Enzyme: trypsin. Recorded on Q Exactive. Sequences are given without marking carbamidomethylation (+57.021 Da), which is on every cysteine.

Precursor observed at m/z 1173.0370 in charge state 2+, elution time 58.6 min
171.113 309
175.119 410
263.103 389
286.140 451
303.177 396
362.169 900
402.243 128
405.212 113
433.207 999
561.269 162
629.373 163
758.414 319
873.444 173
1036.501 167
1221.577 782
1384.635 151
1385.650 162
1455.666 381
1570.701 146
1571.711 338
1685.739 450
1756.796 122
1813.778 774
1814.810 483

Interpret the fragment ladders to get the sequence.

At charge 2+, a precursor m/z of 1173.0370 gives a neutral mass of 2344.059 Da.

Reading the y ions from the C-terminus, with water plus a proton (19.018) as the start:
y1 175.119: +156.101 = R
y2 303.177: +128.058 = Q
y3 402.243: +99.066 = V
y5 629.373: +227.130 = maybe A + R, or L/I + N, or Q + V; order not shown
y6 758.414: +129.041 = E
y7 873.444: +115.030 = D
y8 1036.501: +163.057 = Y
y10 1221.577: +185.076 = maybe A + N, or G + Q; order not shown
y11 1384.635: +163.058 = Y
y12 1455.666: +71.031 = A
y13 1570.701: +115.035 = D
y14 1685.739: +115.038 = a mass that would fit D
y15 1756.796: +71.057 = A
MH+ exceeds the last y ion by 588.27, corresponding to a gap of unknown composition

b series, N-terminal end first, starting from the mass of a proton (1.007):
b2 263.103: +262.096 = maybe D + F, or M + M; order not shown
b3 362.169: +99.066 = V
b4 433.207: +71.038 = A

Between the cleavages of b 433.207 and y 1756.796, by the precursor mass: 156.07 = maybe G + V; order not shown

Sequence with mass gaps: [262.096]VA[156.07]A[115.038]DAY[185.076]YDE[227.130]VQR.

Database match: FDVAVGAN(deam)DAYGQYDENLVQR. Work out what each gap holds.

Gap 262.096 -> FD (262.095)
Gap 156.07 -> VG (156.090)
Gap 115.038 -> N(deam) (115.027)
Gap 185.076 -> GQ (185.080)
Gap 227.130 -> NL (227.127)
Whole peptide: calculated 2344.061 Da, measured 2344.059.

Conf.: 0.98
Ions assigned: int. VA at 171.113 | y1+ at 175.119 | b2+ at 263.103 | int. DVA at 286.140 | y2+ at 303.177 | b3+ at 362.169 | y3+ at 402.243 | a4+ at 405.212 | b4+ at 433.207 | y5+ at 629.373 | y6+ at 758.414 | y7+ at 873.444 | y8+ at 1036.501 | y10+ at 1221.577 | y11+ at 1384.635 | y11+ isotope at 1385.650 | y12+ at 1455.666 | y13+ at 1570.701 | y14+ at 1685.739 | y15+ at 1756.796 | y16+ at 1813.778